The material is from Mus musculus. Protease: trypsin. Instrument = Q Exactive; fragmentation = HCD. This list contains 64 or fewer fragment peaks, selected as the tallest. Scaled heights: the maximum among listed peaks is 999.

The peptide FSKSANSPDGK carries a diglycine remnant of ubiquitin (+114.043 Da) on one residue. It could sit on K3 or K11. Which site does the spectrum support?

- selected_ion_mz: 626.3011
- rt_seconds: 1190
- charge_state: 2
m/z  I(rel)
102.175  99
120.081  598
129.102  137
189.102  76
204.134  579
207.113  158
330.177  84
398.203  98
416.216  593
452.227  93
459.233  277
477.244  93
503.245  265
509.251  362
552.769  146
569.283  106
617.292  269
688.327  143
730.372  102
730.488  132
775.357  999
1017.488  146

The ions y2 at 204.134, y4 at 416.216 and y8 at 775.357 fit K3 and not K11. Answer: K3 (FSK(gg)SANSPDGK).

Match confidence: 99%
What each peak is: y8 775.357, Imm-F 120.081, y4 416.216, y2 204.134, y9 2+ 509.251, b3-H2O 459.233, y6 617.292, y5 503.245, a2 207.113, y10 2+ 552.769, y9 1017.488, y7 688.327, y1-H2O 129.102, y4-H2O 398.203, b3 477.244, internal-SK(gg) 330.177